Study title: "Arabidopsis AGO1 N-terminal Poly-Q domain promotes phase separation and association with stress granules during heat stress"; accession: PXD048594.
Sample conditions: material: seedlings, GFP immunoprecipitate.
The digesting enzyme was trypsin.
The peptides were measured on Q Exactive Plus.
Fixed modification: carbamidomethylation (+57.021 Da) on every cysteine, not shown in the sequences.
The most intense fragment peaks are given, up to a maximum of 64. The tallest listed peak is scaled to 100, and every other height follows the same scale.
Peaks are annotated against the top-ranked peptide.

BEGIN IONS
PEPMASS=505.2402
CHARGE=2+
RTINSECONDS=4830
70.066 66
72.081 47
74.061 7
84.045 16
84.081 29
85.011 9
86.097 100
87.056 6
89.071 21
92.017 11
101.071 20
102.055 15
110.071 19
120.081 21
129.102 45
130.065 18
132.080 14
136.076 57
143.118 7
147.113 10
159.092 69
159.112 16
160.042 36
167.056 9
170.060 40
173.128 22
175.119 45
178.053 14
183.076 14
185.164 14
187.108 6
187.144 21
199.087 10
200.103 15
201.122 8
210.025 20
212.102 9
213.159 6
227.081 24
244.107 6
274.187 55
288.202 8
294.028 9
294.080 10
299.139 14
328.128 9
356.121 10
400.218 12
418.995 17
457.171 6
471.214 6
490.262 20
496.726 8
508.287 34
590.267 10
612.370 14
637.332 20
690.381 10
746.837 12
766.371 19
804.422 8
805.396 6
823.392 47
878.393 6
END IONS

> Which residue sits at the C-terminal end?
Arginine [R].

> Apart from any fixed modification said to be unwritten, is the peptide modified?
Nope.

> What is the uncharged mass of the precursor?
Mass (neutral) 1008.466 Da, computed as (m/z − 1.00728) × 2.

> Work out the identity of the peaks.
y1 175.119; y2 288.202; y4 508.287; y5 637.332; y6 766.371; y7 823.392; b2 244.107; p-NH3 2+ 496.726; imm. E-H2O 84.045; imm. L/I 86.097; imm. E 102.055; imm. Y 136.076; imm. W 159.092

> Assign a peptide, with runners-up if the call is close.
WGEEGYIR
Estimated probability: 0.99

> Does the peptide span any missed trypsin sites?
No, none.

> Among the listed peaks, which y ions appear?
y1, y2, y4, y5, y6 and y7.

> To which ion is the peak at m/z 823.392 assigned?
m/z 823.392 represents y7, namely the last 7 residues (GEEGYIR), charge 1+.